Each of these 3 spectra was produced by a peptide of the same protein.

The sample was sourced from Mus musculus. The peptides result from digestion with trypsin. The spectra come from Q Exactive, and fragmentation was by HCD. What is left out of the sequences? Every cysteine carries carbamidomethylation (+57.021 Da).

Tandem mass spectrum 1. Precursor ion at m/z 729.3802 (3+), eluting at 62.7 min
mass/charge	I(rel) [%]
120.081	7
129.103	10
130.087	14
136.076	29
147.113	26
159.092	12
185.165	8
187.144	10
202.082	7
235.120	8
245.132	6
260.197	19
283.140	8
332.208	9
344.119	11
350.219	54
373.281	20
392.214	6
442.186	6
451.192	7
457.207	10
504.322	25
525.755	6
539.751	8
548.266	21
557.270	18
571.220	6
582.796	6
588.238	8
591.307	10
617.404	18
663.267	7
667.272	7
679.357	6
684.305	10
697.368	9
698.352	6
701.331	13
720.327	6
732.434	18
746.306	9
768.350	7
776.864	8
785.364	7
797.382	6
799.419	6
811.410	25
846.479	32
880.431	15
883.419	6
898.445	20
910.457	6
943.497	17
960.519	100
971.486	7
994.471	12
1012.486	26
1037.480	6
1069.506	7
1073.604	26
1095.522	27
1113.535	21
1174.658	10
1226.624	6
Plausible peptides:
  IVHPSYNSNTLNNDIMLIK (99%)
Annotated peaks: y_1-H2O 129.103, y_1-NH3 130.087, imm. Y 136.076, y_1 147.113, a_2 185.165, y_3²⁺ 187.144, NS internal 202.082, HP internal 235.120, IM internal 245.132, y_2 260.197, b_3-H2O 332.208, NND internal 344.119, b_3 350.219, y_3 373.281, LNND internal 457.207, y_4 504.322, b_10-H2O²⁺ 548.266, b_10²⁺ 557.270, y_5 617.404, b_6-H2O 679.357, b_6 697.368, y_6 732.434, b_14²⁺ 785.364, b_7 811.410, y_7 846.479, b_8-H2O 880.431, b_8 898.445, y_16-NH3²⁺ 910.457, y_8-NH3 943.497, y_8 960.519, b_9-H2O 994.471, b_9 1012.486, y_9 1073.604, b_10-H2O 1095.522, b_10 1113.535, y_10 1174.658, b_11 1226.624

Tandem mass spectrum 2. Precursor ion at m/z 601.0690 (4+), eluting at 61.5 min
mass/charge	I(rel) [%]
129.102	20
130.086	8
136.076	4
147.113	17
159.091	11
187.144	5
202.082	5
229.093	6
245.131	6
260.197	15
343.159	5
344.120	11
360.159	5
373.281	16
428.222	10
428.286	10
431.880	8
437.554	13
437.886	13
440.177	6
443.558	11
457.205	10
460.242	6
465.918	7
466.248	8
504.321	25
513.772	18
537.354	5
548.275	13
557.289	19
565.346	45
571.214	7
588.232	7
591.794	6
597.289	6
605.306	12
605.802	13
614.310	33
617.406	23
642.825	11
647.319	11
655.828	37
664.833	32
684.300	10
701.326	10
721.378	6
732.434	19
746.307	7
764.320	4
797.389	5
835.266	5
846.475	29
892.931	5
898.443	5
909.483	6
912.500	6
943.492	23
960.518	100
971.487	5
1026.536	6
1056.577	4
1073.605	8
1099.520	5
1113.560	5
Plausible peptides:
  KSIVHPSYNSNTLNNDIMLIK (99%)
Annotated peaks: y_1-H2O 129.102, y_1-NH3 130.086, imm. Y 136.076, y_1 147.113, y_3²⁺ 187.144, NS internal 202.082, NN internal 229.093, IM internal 245.131, y_2 260.197, NDI internal 343.159, NND internal 344.120, DIM internal 360.159, y_3 373.281, b_4 428.286, b_12³⁺ 443.558, LNND internal 457.205, y_4 504.321, b_9²⁺ 513.772, a_5 537.354, b_10²⁺ 557.289, b_5 565.346, b_11-H2O²⁺ 605.306, b_11-NH3²⁺ 605.802, b_11²⁺ 614.310, y_5 617.406, b_12-H2O²⁺ 655.828, b_12²⁺ 664.833, b_13²⁺ 721.378, y_6 732.434, y_7 846.475, b_16²⁺ 892.931, b_8 912.500, y_8-NH3 943.492, y_8 960.518, b_9 1026.536, y_9-NH3 1056.577, y_9 1073.605, b_10 1113.560

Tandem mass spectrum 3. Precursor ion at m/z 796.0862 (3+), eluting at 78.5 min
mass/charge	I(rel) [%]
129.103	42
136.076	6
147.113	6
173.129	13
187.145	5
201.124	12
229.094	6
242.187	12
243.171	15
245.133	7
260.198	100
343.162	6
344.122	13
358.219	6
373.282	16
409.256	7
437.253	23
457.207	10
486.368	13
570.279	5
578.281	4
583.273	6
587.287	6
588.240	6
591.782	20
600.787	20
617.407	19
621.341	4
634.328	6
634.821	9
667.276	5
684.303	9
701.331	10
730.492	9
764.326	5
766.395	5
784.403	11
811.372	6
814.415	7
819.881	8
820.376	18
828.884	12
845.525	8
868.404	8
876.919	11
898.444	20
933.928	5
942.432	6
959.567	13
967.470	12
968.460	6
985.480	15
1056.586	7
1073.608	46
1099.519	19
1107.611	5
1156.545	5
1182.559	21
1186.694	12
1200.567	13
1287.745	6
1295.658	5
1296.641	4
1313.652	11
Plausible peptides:
  SIVHPSYNSNTLNNDIMLIKL (99%)
Annotated peaks: imm. Y 136.076, a_2 173.129, y_3²⁺ 187.145, b_2 201.124, NN internal 229.094, y_2-H2O 242.187, y_2-NH3 243.171, IM internal 245.133, y_2 260.198, NDI internal 343.162, NND internal 344.122, IML internal 358.219, y_3 373.282, a_4 409.256, b_4 437.253, LNND internal 457.207, y_4 486.368, b_11-H2O²⁺ 591.782, b_11²⁺ 600.787, y_5 617.407, b_6 621.341, y_6 730.492, b_7-H2O 766.395, b_7 784.403, b_15-H2O²⁺ 819.881, b_15-NH3²⁺ 820.376, b_15²⁺ 828.884, y_7 845.525, b_16-NH3²⁺ 876.919, b_8 898.444, b_17-NH3²⁺ 942.432, y_8 959.567, b_9-H2O 967.470, b_9-NH3 968.460, b_9 985.480, y_9-NH3 1056.586, y_9 1073.608, b_10 1099.519, b_11-H2O 1182.559, y_10 1186.694, b_11 1200.567, y_11 1287.745, b_12-H2O 1295.658, b_12-NH3 1296.641, b_12 1313.652

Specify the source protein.
Serine protease 1 (PRSS1, P00760, Bos taurus).

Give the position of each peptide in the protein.
KSIVHPSYNSNTLNNDIMLIK (92-112), SIVHPSYNSNTLNNDIMLIKL (93-113), IVHPSYNSNTLNNDIMLIK (94-112).

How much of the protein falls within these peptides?
Together they cover 22 out of 246 residues (9%).